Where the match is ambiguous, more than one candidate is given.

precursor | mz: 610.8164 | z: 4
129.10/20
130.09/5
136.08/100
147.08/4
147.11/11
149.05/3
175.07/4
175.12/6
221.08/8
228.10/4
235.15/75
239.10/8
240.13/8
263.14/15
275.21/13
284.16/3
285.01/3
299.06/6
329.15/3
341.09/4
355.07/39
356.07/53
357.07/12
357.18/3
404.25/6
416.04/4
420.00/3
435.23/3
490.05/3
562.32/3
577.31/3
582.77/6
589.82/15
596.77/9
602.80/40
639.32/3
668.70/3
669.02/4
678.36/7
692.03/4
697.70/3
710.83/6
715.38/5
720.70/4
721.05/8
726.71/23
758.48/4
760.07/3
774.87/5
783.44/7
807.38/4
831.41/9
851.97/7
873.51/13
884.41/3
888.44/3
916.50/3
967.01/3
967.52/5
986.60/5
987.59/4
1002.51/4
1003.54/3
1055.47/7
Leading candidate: YVSSATEHSAIGNHIDQLIEKK (firm, 99%)
Elemental formula: C106H170N30O36
Calculated monoisotopic mass: 2439.2394 Da
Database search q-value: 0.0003
Measured neutral mass: 2439.236 Da
Order not shown by the fragments: Y1-V2, S9-N13, Q17-I19
Peak annotations:
129.10/20 y1-H2O
130.09/5 y1-NH3
136.08/100 Imm-Y
147.08/4 internal SS-CO
147.11/11 y1
149.05/3 ?
175.07/4 internal SS
175.12/6 ?
221.08/8 ?
228.10/4 ?
235.15/75 a2
239.10/8 ?
240.13/8 ?
263.14/15 b2
275.21/13 y2
284.16/3 ?
285.01/3 ?
299.06/6 ?
329.15/3 ?
341.09/4 ?
355.07/39 ?
356.07/53 ?
357.07/12 ?
357.18/3 internal IDQ
404.25/6 y3
416.04/4 ?
420.00/3 ?
435.23/3 ?
490.05/3 ?
562.32/3 y9^2+
577.31/3 ?
582.77/6 ?
589.82/15 ?
596.77/9 ?
602.80/40 ?
639.32/3 ?
668.70/3 y18^3+
669.02/4 ?
678.36/7 ?
692.03/4 ?
697.70/3 y19^3+
710.83/6 ?
715.38/5 ?
720.70/4 ?
721.05/8 ?
726.71/23 y20^3+
758.48/4 y6
760.07/3 ?
774.87/5 ?
783.44/7 y14^2+
807.38/4 ?
831.41/9 ?
851.97/7 y15^2+
873.51/13 y7
884.41/3 ?
888.44/3 ?
916.50/3 y16^2+
967.01/3 y17^2+
967.52/5 y17^2+ isotope
986.60/5 y8
987.59/4 ?
1002.51/4 ?
1003.54/3 ?
1055.47/7 ?

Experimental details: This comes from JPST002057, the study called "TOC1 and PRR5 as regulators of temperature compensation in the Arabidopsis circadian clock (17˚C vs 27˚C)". The sample material stems from Arabidopsis thaliana. Digestion: trypsin. Fragment spectra were generated by HCD and measured on Orbitrap Exploris 480.